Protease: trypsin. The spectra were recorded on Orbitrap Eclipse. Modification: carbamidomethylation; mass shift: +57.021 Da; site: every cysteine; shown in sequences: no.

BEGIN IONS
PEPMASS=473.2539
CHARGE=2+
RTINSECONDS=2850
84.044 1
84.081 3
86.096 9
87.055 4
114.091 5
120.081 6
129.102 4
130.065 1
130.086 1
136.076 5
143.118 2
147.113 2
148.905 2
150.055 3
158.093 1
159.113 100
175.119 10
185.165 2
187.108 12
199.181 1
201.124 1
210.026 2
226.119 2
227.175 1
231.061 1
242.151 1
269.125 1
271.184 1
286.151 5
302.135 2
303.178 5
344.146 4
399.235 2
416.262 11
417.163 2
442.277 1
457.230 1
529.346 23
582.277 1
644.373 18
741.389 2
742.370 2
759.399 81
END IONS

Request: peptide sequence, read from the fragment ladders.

Precursor m/z = 473.2539, charge = 2+, neutral mass = 944.493 Da.

y series, reading in from the C-terminus, initial value water plus a proton (19.018):
y1 175.119: +156.101 = R
y2 303.178: +128.059 = Q
y3 416.262: +113.084 = L/I
y4 529.346: +113.084 = L/I
y5 644.373: +115.027 = D
y6 759.399: +115.026 = D
Mass difference, last y ion to MH+: 186.10 = tentatively S + V, order unknown

b ladder, read from the N-terminal end, beginning with a proton (1.007):
b2 187.108: +186.101 = tentatively S + V, order unknown
b3 302.135: +115.027 = D
b4 417.163: +115.028 = D

That gives [gap 186.101]DDLLQR; these steps do not settle the rest. L = Leu or Ile.

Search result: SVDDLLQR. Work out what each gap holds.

SV accounts for the 186.101 gap (calc. 186.100).
Its calculated mass is 944.493 Da, and the precursor gives 944.493.

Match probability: 99%
Peak annotations:
mz,ion
175.119,y_1+
303.178,y_2+
416.262,y_3+
529.346,y_4+
644.373,y_5+
759.399,y_6+
187.108,b_2+
302.135,b_3+
417.163,b_4+
158.093,y_1-NH3+
286.151,y_2-NH3+
399.235,y_3-NH3+
741.389,y_6-H2O+
742.370,y_6-NH3+
159.113,a_2+
199.181,LL-CO internal
227.175,LL internal
231.061,DD internal
242.151,LQ internal
344.146,DDL internal
457.230,DDLL internal
84.044,imm Q-NH3
86.096,imm L/I